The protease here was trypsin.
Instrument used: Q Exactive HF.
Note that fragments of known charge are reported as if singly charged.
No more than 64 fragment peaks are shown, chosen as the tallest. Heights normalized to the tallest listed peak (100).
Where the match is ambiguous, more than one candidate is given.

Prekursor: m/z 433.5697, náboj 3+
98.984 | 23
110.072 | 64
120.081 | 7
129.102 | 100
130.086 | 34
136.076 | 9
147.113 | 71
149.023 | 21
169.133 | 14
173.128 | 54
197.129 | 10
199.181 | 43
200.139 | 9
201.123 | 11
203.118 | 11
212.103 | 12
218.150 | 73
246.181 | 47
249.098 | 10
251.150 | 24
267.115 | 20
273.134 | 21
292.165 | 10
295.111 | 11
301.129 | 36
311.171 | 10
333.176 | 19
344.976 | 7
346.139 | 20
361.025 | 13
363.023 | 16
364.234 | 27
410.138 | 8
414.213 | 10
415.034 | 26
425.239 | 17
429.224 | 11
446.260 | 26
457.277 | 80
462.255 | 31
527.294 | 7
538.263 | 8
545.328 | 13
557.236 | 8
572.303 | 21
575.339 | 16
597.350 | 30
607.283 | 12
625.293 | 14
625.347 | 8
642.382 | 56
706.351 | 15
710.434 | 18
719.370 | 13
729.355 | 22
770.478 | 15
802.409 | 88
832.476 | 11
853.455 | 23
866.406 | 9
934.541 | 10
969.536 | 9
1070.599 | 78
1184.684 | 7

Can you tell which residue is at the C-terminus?
Lysine (K)

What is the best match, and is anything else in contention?
SIEHASVITDVK [0.99]

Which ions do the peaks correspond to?
110.072 [imm H]; 129.102 [y1-H2O]; 130.086 [y1-NH3]; 147.113 [y1]; 173.128 [a2]; 201.123 [b2]; 246.181 [y2]; 462.255 [y4]; 538.263 [b5]; 575.339 [y5]; 607.283 [b6-H2O]; 625.293 [b6]; 706.351 [b7-H2O]; 832.476 [y8]; 969.536 [y9]

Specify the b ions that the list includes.
b2, b5 and b6.

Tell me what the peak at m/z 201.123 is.
You are looking at b2 at m/z 201.123, which corresponds to the first 2 residues (SI), charge 1+.

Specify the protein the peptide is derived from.
Zinc-ribbon domain-containing protein (NCAV_1500, A0A2K5ASN7), residues 257 to 268.

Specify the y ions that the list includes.
y1, y2, y4, y5, y8 and y9.